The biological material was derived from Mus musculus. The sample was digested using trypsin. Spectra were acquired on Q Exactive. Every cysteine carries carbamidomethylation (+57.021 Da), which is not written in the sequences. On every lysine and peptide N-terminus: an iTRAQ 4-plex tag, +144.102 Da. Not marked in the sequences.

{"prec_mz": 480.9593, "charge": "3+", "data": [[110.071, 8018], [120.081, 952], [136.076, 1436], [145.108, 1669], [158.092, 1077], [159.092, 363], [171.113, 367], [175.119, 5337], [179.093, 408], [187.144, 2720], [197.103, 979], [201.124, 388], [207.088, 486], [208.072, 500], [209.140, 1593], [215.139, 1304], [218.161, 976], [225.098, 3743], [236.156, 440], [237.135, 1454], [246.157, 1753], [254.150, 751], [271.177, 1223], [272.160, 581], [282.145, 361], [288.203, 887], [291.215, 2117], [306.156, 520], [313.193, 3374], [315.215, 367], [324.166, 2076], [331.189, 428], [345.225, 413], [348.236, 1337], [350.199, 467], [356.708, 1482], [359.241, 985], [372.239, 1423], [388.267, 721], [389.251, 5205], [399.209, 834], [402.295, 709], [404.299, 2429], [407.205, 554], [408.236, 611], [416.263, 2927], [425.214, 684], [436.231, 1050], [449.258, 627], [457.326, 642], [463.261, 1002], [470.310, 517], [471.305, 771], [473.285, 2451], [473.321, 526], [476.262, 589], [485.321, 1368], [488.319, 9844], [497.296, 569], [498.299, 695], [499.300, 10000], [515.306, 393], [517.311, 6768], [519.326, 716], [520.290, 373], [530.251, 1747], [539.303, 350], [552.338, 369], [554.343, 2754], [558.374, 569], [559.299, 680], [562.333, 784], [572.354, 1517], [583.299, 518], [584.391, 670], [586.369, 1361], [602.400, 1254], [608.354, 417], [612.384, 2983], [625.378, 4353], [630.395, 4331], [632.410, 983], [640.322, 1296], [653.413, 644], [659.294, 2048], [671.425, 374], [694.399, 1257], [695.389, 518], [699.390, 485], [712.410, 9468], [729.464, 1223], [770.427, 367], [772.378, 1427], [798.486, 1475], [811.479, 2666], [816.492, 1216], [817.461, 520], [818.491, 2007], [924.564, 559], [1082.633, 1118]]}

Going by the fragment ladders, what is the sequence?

A precursor at m/z 480.9593 with charge 3+ means a neutral mass of 1439.856 Da.

We read the y series from the C-terminus, starting from water plus a proton (19.018):
y1 175.119: +156.101 = R
y2 288.203: +113.084 = L/I
y3 389.251: +101.048 = T
y4 488.319: +99.068 = V
y5 625.378: +137.059 = H
y6 712.410: +87.032 = S
y7 811.479: +99.069 = V
y8 924.564: +113.085 = L/I
y10 1082.633: +158.069 = possibly A + S, or G + T (order not shown)
MH+ - last y ion: 358.23 = possibly L/I + T, after taking off the terminal +144.10 (order not shown)

b-ion ladder, read starting at the N-terminus, from a single proton (1.007):
b1 246.157: +245.150 = T with the terminal +144.10
b2 359.241: +113.084 = L/I
b3 416.263: +57.022 = G
b4 517.311: +101.048 = T
b5 630.395: +113.084 = L/I
b6 729.464: +99.069 = V
b7 816.492: +87.028 = S

The peptide assignment is TLGTLVSHVTLR, for which the calculated mass is 1439.858 Da. Caveat: nothing in these steps tells L from I.

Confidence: 99%
What each peak is: 110.071 imm(H), 145.108 cleaved tag, 158.092 y1-NH3, 171.113 internal LG, 175.119 y1, 187.144 internal TL-CO, 197.103 internal SH-CO, 201.124 internal VT, 207.088 internal SH-H2O, 209.140 internal HV-CO, 215.139 internal TL, 218.161 a1, 225.098 internal SH, 237.135 internal HV, 246.157 b1, 254.150 internal LGT-H2O, 271.177 y2-NH3, 272.160 internal LGT, 288.203 y2, 306.156 internal VSH-H2O, 313.193 y5^2, 324.166 internal VSH, 356.708 y6^2, 359.241 b2, 388.267 a3, 389.251 y3, 416.263 b3, 425.214 internal SHVT, 470.310 y4-H2O, 488.319 y4, 499.300 b4-H2O, 517.311 b4, 602.400 a5, 608.354 y5-NH3, 612.384 b5-H2O, 625.378 y5, 630.395 b5, 694.399 y6-H2O, 695.389 y6-NH3, 712.410 y6, 729.464 b6, 798.486 b7-H2O, 811.479 y7, 816.492 b7, 924.564 y8, 1082.633 y10